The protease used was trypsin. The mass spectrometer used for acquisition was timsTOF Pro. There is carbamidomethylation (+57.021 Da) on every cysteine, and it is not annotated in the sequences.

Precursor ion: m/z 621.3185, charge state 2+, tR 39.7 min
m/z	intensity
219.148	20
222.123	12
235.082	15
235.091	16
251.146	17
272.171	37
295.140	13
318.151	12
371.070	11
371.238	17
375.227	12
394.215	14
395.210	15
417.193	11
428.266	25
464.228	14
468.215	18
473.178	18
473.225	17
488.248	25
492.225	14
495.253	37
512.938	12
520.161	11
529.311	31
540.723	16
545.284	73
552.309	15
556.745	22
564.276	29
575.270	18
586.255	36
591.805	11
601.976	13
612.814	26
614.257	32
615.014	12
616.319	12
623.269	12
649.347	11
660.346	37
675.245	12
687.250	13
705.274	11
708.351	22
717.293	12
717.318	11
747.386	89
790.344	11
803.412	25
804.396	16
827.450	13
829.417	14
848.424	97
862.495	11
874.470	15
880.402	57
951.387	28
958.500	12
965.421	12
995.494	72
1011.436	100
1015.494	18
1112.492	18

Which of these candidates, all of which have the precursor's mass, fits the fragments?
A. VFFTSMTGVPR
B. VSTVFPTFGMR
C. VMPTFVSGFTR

A.

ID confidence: secure
Matched peaks: 219.148 = a2, 272.171 = y2, 371.238 = y3, 394.215 = b3, 428.266 = y4, 495.253 = b4, 529.311 = y5, 564.276 = b5-H2O, 612.814 = parent-NH3²⁺, 660.346 = y6, 747.386 = y7, 848.424 = y8, 995.494 = y9